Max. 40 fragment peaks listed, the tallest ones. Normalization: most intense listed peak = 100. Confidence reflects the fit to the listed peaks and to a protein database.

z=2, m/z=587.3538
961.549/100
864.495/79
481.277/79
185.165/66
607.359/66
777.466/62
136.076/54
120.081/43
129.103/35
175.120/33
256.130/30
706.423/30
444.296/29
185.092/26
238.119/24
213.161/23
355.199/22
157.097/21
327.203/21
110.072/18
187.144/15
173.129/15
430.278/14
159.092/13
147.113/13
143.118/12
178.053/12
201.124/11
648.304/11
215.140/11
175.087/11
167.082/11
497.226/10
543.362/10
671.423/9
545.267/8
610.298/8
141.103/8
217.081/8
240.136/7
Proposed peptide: LVPSAVYGIVR
Reliability: almost certain, 99%
Could also be: none close
Mods: none
Formula: C55H92N14O14
Theoretical neutral mass: 1172.6917 Da
Explained intensity: 70%
Cleavages seen: 7 of 10
Protein's organism: Danio rerio
Measured neutral mass: 1172.693 Da
Specificity: one end was not made by the enzyme
Peak labels:
* 961.549 = y9+
* 864.495 = y8+
* 481.277 = y9++
* 185.165 = a2+
* 607.359 = y5+
* 777.466 = y7+
* 136.076 = immonium Y
* 175.120 = y1+
* 256.130 = int. PSA
* 706.423 = y6+
* 444.296 = y4+
* 185.092 = int. PS
* 238.119 = int. PSA-H2O
* 213.161 = b2+
* 355.199 = int. VPSA
* 157.097 = int. PS-CO
* 167.082 = int. PS-H2O

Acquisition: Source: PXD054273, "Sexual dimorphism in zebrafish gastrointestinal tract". Species sampled: Danio rerio. The sample: material: gastrointestinal tract. Digest: trypsin. Recorded with HCD fragmentation (instrument: Q Exactive HF).